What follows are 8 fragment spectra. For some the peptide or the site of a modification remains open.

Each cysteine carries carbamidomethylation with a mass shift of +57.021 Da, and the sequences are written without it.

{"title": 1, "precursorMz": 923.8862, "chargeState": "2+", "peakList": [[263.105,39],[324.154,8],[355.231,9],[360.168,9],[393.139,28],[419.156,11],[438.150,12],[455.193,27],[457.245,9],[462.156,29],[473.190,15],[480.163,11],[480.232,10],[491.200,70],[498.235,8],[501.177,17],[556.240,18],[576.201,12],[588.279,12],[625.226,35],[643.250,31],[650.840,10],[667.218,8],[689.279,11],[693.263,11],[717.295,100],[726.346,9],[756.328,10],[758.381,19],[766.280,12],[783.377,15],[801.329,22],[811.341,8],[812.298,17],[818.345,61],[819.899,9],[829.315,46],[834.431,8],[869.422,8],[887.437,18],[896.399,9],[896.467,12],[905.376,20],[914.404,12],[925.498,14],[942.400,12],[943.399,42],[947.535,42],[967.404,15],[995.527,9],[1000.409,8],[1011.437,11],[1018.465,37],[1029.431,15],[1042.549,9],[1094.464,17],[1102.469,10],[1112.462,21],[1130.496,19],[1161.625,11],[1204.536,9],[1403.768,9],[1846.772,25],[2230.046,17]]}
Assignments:
- y2, 263.105
- y4, 491.200
- y6, 717.295
- y7, 818.345
- y8, 905.376
- y9, 1018.465
- y10, 1204.536
- b3, 393.139
- b6, 829.315
- b7, 942.400
- b8, 1029.431
- y4-H2O, 473.190
- y5-CH4SO, 556.240
- b5-H2O, 625.226
- b9-H2O, 1112.462
- a7, 914.404
- precursor, 1846.772
- internal PEP, 324.154
- internal PEPM, 455.193
ID: NDYSYWLSTPEPMPM[Oxidation] - likely; NDYSYWLSTPEPMP[Oxidation]M - long shot

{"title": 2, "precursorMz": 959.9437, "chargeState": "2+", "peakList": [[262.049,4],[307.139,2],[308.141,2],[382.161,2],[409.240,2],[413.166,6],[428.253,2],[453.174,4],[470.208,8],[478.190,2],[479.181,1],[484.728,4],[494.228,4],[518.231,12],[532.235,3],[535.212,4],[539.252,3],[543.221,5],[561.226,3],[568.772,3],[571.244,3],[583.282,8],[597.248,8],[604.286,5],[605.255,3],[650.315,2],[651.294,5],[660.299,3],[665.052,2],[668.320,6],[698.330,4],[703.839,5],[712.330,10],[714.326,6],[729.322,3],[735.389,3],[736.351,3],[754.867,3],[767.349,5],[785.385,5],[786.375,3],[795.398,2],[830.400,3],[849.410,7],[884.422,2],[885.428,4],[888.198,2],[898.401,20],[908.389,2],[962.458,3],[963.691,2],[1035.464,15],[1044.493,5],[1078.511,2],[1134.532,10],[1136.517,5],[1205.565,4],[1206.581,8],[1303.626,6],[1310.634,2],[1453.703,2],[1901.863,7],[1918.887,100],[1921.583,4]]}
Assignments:
- y2, 307.139
- y3, 470.208
- y4, 583.282
- y5, 712.330
- y7, 898.401
- y8, 1035.464
- y8++, 518.231
- y9, 1134.532
- y10, 1205.565
- b4, 413.166
- b7, 714.326
- b9, 884.422
- b11, 1078.511
- b12++, 604.286
- y3-NH3, 453.174
- b6-H2O, 597.248
- b8-H2O, 767.349
- b13-NH3++, 660.299
- precursor, 1918.887
ID: N[Ammonia-loss]LDSTTVAVHGEEIYCK - likely

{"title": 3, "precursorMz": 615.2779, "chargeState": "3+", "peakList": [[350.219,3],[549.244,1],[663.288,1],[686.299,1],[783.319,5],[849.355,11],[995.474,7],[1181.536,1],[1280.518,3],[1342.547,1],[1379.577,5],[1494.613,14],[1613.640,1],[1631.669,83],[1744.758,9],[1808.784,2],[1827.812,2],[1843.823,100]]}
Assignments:
- y5, 663.288
- y7, 849.355
- y10, 1280.518
- y11, 1379.577
- y12, 1494.613
- y13, 1631.669
- y14, 1744.758
- b3, 350.219
- b8, 995.474
- b10, 1181.536
- y13-H2O, 1613.640
- precursor, 1843.823
ID: VIHDVCRN[Deamidated]GECVNDR - very likely

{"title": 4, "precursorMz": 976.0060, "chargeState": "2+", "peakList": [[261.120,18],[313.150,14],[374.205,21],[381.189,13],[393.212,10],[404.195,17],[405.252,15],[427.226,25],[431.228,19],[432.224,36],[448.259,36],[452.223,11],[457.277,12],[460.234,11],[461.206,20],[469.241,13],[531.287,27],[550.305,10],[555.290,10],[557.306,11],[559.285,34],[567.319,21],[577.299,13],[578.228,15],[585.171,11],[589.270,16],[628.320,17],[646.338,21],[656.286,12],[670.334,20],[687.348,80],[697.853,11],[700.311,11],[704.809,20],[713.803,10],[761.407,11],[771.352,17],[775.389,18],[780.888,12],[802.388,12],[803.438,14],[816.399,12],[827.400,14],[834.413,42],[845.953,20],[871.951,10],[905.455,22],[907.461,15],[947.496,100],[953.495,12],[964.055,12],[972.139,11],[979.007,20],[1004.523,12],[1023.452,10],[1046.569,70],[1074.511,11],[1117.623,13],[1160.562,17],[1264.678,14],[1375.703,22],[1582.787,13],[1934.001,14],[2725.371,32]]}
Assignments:
- y5, 567.319
- y7, 803.438
- y9, 947.496
- y10, 1046.569
- y12, 1264.678
- y16++, 845.953
- b2, 261.120
- b3, 374.205
- b4, 431.228
- b5, 559.285
- b6, 687.348
- b7, 834.413
- b8, 905.455
- b9, 1004.523
- y11-H2O++, 550.305
- y13-NH3, 1375.703
- y15-NH3++, 780.888
- b7-H2O, 816.399
- internal VGSH, 381.189
- internal QQF, 404.195
ID: [Delta:H(2)C(2)]-SFIGQQFAVGSHVYSVAK - very likely

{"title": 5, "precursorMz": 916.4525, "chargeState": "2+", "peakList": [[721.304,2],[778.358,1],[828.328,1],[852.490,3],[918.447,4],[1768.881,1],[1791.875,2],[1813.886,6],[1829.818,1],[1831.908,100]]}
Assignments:
- y6, 721.304
- precursor, 1831.908
ID: RPSSGISEALISENEN[Deamidated]K - long shot; RPSSGISEALISEN[Deamidated]ENK - long shot

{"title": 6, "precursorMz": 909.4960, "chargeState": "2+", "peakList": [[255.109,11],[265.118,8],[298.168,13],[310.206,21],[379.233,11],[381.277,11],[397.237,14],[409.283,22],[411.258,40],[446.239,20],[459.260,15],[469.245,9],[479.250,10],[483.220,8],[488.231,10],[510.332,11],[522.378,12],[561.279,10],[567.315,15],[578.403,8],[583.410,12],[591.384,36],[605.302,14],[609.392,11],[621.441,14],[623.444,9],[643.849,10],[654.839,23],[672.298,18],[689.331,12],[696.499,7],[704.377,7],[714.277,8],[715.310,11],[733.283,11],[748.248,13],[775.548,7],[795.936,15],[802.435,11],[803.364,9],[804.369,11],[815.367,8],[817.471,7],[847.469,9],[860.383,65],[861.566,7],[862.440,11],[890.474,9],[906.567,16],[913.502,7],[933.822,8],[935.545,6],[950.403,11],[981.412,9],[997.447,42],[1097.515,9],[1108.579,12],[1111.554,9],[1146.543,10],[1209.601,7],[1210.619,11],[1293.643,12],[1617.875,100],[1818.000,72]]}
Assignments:
- y4, 446.239
- y6, 689.331
- y7, 803.364
- y8, 860.383
- y9, 997.447
- y11, 1209.601
- y11++, 605.302
- y12++, 654.839
- y13++, 704.377
- y15, 1617.875
- b4, 411.258
- b5, 510.332
- b6, 609.392
- y6-NH3, 672.298
- b6-H2O, 591.384
- precursor, 1818.000
- internal PLVV, 409.283
ID: SLPLVVIVHGNQDNNAK - near certain

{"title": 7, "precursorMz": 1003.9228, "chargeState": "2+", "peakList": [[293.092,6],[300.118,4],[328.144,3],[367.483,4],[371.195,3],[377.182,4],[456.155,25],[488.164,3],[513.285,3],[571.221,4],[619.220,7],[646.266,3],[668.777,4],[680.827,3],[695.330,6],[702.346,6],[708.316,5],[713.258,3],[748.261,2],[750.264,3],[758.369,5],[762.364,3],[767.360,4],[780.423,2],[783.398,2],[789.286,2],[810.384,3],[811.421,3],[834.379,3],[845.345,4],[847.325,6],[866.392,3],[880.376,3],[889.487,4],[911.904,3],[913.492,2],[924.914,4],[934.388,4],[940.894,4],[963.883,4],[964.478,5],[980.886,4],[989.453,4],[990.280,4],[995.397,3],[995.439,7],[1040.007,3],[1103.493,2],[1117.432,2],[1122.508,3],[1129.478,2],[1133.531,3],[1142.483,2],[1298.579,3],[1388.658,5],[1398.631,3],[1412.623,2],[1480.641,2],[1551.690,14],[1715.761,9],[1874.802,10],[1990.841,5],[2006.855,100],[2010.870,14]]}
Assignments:
- y2, 293.092
- y3, 456.155
- y4, 619.220
- y5, 748.261
- y6, 847.325
- b6, 708.316
- b12, 1388.658
- b13, 1551.690
- b15, 1874.802
- b13-H2O++, 767.360
- precursor-NH3++, 995.397
- precursor, 2006.855
ID: TKEEYGHSEVVEYYCN - likely

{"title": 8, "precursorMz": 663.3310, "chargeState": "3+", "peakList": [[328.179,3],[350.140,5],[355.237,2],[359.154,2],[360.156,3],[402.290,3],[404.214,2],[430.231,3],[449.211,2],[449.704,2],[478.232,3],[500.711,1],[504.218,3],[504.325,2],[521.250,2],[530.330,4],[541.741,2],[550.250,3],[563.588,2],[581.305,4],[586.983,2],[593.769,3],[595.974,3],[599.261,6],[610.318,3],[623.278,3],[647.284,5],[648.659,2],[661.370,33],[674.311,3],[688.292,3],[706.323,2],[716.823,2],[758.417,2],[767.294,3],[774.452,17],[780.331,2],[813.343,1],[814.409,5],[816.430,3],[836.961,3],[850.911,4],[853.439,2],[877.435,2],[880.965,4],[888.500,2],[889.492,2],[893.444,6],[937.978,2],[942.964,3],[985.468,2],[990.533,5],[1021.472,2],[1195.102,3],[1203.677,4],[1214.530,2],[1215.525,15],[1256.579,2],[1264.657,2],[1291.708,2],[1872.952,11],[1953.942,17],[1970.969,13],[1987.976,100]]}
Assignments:
- y4, 530.330
- y5, 661.370
- y6, 774.452
- y7, 889.492
- y8, 990.533
- y11, 1291.708
- b8++, 449.211
- b10++, 550.250
- b11, 1214.530
- b7-NH3, 767.294
- b10-NH3++, 541.741
- b11-NH3++, 599.261
- precursor, 1987.976
- internal N[Deamidated]KD, 359.154
- internal N[Deamidated]IM, 360.156
ID: NN[Deamidated]KDSHSLTTN[Deamidated]IMEILR - toss-up; N[Deamidated]NKDSHSLTTN[Deamidated]IMEILR - long shot; N[Deamidated]N[Deamidated]KDSHSLTTNIMEILR - long shot

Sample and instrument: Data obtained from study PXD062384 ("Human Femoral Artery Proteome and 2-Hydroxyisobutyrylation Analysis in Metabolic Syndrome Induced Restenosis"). The specimen is from Homo sapiens. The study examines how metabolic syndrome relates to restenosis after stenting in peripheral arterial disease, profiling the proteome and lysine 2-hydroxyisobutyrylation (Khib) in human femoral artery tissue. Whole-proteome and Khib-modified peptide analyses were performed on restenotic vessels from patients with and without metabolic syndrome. Enzyme used for proteolysis: trypsin. Instrument of acquisition: timsTOF Pro. Processing: isotope clusters collapsed and converted to charge 1; other peaks left as measured.